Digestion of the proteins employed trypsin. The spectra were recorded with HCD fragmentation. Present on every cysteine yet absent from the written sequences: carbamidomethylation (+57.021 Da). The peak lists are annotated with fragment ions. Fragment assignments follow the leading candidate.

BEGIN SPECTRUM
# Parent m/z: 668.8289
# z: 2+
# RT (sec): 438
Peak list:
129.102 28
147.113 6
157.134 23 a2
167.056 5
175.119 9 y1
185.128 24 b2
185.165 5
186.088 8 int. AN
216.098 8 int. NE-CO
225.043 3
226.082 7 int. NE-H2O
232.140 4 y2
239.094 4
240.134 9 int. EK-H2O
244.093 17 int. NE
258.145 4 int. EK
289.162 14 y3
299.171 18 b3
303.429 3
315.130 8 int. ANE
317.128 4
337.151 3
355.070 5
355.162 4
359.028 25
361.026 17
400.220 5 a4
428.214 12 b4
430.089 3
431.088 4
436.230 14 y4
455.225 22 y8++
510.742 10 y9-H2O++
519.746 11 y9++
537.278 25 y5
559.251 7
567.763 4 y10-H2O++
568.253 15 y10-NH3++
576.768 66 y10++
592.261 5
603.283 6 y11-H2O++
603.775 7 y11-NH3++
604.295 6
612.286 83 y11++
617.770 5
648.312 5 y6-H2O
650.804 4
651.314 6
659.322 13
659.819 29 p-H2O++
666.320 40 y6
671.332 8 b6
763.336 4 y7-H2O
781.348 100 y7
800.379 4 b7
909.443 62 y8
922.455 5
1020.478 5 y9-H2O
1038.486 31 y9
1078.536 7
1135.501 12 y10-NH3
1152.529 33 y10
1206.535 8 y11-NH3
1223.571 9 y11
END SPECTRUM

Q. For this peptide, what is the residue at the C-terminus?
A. R, arginine.

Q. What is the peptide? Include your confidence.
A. IANEKDETFGGR [very high, 99%]

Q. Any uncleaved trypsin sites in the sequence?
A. Total missed: 1 (after K5).

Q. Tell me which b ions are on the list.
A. b2, b3, b4, b6 and b7.

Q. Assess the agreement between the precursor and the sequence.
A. Referenced to the computed m/z of 668.8282, the error is +1.0 ppm.

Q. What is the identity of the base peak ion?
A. m/z: 781.348 | Ion: y7 | Description: the last 7 residues (DETFGGR), charge 1+